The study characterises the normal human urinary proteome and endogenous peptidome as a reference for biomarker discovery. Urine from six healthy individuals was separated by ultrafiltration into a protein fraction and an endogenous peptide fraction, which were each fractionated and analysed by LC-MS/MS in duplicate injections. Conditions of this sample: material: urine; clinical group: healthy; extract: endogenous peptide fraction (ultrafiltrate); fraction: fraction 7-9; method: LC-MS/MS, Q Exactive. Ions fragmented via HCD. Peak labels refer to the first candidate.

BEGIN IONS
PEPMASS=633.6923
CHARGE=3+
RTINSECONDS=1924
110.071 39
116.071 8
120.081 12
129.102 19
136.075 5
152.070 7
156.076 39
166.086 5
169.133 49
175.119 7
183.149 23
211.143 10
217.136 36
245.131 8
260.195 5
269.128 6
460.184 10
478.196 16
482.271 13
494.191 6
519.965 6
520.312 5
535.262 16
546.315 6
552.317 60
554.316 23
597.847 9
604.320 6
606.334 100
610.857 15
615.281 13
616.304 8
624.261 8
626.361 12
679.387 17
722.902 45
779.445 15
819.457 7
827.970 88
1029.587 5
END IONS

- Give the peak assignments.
  827.97: y15²⁺, 552.32: y15³⁺, 722.90: y13²⁺, 110.07: immonium H, 217.14: a2, 554.32: y10²⁺, 679.39: y12²⁺, 779.45: y14²⁺, 610.86: y11²⁺, 482.27: PLRD internal, 626.36: y6, 245.13: b2, 175.12: y1, 819.46: y15-NH3²⁺, 519.97: y14³⁺

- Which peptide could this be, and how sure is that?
  LMPLSHLPLRDSPPLGR
Confidence: secure
Competing matches: none